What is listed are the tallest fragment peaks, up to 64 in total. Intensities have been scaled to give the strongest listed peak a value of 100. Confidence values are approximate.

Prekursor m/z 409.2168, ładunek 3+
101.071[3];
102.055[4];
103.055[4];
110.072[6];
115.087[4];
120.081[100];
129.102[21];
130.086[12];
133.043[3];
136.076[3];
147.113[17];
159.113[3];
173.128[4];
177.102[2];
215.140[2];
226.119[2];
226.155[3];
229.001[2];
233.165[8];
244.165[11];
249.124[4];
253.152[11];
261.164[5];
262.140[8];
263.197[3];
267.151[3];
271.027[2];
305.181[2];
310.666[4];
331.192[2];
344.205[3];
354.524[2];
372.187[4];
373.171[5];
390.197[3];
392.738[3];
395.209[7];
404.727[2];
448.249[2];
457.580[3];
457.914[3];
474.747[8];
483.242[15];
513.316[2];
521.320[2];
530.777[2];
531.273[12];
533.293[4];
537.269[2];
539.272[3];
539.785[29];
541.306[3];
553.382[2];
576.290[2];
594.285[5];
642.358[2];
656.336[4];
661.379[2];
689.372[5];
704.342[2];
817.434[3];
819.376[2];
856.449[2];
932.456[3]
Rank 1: FLRSQGFQDK
Reliability: 99%
Competing matches: none in contention
Mods: none | Elemental formula: C55H84N16O16 | Error: +2.8 ppm | Bond coverage: 7 of 9 | Neutral mass: 1224.629 Da
Ions assigned: 120.081 = immonium F | 539.785 = y9++ | 129.102 = y1-H2O+ | 147.113 = y1+ | 483.242 = y8++ | 531.273 = y9-NH3++ | 130.086 = y1-NH3+ | 233.165 = a2+ | 262.140 = y2+ | 373.171 = y3-NH3+ | 689.372 = b6+ | 594.285 = y5+ | 372.187 = y3-H2O+ | 101.071 = immonium Q | 390.197 = y3+ | 537.269 = y4+ | 530.777 = y9-H2O++ | 704.342 = y6-H2O+ | 661.379 = a6+

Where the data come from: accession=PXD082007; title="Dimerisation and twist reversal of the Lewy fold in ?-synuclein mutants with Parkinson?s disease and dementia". Biological source: Homo sapiens. Experimental condition: material: brain; extract: sarkosyl-insoluble fraction; method: label-free LC-MS/MS, Q Exactive Plus. Digestion of the proteins employed trypsin. Fragment ions were generated by HCD.